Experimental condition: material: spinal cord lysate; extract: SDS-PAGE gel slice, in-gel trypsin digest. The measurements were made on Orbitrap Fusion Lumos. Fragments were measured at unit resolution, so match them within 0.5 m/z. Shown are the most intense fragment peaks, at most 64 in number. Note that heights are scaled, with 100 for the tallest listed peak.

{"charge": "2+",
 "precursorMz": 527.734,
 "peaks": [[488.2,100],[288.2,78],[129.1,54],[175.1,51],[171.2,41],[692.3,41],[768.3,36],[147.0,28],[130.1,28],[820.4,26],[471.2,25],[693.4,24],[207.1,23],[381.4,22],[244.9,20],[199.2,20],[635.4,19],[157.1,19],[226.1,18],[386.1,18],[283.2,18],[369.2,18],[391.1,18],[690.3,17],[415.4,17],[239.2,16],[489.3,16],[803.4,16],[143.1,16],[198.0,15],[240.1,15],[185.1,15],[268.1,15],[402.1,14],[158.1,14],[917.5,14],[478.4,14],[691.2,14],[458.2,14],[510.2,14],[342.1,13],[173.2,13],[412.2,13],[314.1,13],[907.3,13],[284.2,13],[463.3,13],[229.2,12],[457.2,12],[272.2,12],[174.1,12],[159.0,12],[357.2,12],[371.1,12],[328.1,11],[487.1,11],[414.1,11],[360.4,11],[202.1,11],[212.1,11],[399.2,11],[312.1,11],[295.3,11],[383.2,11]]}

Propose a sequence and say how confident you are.
M(+15.99)SQGFPSER
Match probability: 99%
Lower-ranked matches: -

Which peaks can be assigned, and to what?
{"175.1": "y1 +R", "391.1": "y3 +SE", "488.2": "y4 +P", "635.4": "y5 +F", "692.3": "y6 +G", "820.4": "y7 +Q", "907.3": "y8 +S", "157.1": "y1-H2O", "471.2": "y4-NH3", "402.1": "b4-H2O", "207.1": "a2", "489.3": "y4 M+1"}

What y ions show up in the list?
y1, y3, y4, y5, y6, y7 and y8.

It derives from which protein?
Eukaryotic translation initiation factor 4 gamma 3 (Eif4g3, Q80XI3), residues 543 to 551.

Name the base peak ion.
The peak at m/z 488.2 is the ion y4, which here means the last 4 residues (PSER), charge 1+.